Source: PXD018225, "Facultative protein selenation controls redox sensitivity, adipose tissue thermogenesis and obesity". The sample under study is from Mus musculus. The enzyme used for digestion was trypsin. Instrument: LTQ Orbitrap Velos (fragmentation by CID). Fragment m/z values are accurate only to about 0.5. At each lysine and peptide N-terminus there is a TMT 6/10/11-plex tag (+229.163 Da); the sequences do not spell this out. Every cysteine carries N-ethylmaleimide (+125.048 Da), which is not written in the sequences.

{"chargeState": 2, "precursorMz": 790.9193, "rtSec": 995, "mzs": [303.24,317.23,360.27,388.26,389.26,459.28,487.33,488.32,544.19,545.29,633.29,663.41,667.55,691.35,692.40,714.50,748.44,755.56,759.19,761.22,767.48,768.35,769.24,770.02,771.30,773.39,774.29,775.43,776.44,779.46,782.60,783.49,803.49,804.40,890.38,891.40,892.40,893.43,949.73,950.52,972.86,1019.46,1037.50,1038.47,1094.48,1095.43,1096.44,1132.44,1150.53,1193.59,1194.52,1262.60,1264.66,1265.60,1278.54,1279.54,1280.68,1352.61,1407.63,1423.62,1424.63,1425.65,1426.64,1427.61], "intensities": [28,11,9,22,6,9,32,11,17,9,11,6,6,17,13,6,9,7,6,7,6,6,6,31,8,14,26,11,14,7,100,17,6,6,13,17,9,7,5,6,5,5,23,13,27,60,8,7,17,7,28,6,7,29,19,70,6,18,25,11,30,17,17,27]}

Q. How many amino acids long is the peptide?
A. 13 residues long.

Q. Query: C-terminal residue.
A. Arginine (R)

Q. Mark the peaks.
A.
  303.24 y2
  545.29 y4
  803.49 y7
  890.38 y8
  1037.50 y9
  1094.48 y10
  1193.59 y11
  1264.66 y12
  633.29 y12^2
  317.23 b1
  388.26 b2
  487.33 b3
  544.19 b4
  691.35 b5
  1278.54 b11
  1132.44 b10-17
  360.27 a2
  459.28 a3
  663.41 a5
  389.26 b2 iso1
  488.32 b3 iso1
  1038.47 y9 iso1

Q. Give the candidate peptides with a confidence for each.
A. SAVGFSNGSLEQR
Estimated probability: 99%

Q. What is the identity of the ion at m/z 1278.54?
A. It is b11 at m/z 1278.54: the first 11 residues (SAVGFSNGSLE), charge 1+.

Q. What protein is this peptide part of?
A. G-protein coupled receptor family C group 5 member B (Gprc5b, Q923Z0), residues 347 to 359.

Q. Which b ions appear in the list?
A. b1, b2, b3, b4, b5 and b11.

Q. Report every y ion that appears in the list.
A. y2, y4, y7, y8, y9, y10, y11 and y12.